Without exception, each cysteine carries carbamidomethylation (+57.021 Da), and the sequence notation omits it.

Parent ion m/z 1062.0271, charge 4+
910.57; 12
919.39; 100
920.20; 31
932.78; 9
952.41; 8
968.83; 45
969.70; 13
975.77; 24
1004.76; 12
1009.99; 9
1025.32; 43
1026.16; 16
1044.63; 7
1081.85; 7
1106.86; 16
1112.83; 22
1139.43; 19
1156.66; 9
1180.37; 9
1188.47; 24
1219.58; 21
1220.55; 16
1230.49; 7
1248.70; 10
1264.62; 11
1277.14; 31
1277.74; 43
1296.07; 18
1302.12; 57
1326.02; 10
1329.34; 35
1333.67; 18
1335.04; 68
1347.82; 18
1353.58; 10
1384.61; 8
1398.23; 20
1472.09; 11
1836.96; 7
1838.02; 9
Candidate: ELHGSEYQVIPDRIEAGTYMCIAAACGENVILNNIVPK - possible, 60%; else other - possible, 40%
Measured neutral mass: 4244.079 Da
Assigned peaks: 910.57 = y8, 1156.66 = b10, 919.39 = b16++, 1353.58 = b24++, 1112.83 = b30+++, 1139.43 = b10-NH3, 1335.04 = y36+++ or b36+++

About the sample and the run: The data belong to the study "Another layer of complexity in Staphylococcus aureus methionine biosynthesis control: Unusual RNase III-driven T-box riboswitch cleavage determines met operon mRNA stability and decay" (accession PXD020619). Organism of origin: Staphylococcus aureus subsp. aureus str. Newman. Digestion of the proteins employed trypsin. Precursor fragmentation: CID. Low-resolution MS/MS; allow 0.5 m/z on fragment masses.